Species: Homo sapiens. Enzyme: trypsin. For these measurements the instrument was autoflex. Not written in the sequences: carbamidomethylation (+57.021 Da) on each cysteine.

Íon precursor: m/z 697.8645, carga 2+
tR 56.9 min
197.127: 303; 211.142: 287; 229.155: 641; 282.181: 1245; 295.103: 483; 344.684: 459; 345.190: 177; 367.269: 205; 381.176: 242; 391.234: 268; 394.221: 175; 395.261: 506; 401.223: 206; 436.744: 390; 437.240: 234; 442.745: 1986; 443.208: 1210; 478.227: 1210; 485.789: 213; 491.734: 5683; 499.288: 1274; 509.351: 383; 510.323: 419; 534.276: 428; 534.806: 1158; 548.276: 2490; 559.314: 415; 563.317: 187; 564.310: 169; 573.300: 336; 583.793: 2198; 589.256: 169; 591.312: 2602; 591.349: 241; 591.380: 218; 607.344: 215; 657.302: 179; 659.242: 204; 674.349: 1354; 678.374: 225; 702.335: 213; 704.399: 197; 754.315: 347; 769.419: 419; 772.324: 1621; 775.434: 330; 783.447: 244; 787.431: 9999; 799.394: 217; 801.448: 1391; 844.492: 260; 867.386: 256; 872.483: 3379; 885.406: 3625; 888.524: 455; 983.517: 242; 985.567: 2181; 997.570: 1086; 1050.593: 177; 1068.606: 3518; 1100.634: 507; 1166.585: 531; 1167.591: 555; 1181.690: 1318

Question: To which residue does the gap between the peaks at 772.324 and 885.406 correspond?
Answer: The gap comes to 113.082. The residue that fits is leucine or isoleucine (L/I), residue mass 113.084.

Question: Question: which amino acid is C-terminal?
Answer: P (proline).

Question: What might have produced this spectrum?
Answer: LT(+79.97)PPPADLPLALP (98%)

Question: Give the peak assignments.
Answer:
b_2-H3PO4	197.13
y_2-H2O	211.14
y_2	229.16
y_3-H2O	282.18
b_2	295.10
int PPAD	381.18
b_4-H3PO4	391.23
y_4-H2O	395.26
int PPPAD	478.23
y_5	510.32
b_6-H3PO4	559.31
int PPPADL	591.31
int PADLPL	607.34
b_6	657.30
b_7-H3PO4	674.35
b_7-H2O	754.32
b_7	772.32
b_8-H3PO4	787.43
b_8-H2O	867.39
b_8	885.41
y_9-H2O	888.52
y_10-H2O	985.57
b_10-H3PO4	997.57
b_11-H3PO4	1068.61
y_11	1100.63
b_11	1166.59
b_11 isotope	1167.59
b_12-H3PO4	1181.69

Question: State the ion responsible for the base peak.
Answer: Assignment for m/z 787.431: b_8-H3PO4, i.e. the first 8 residues (LTPPPADL), charge 1+ after loss of phosphoric acid.

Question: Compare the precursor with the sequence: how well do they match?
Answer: Theoretical m/z = 697.8702, thus error = -8.1 ppm.

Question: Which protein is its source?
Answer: NGFI-A-binding protein 2 (NAB2, Q15742), residues 433 to 445.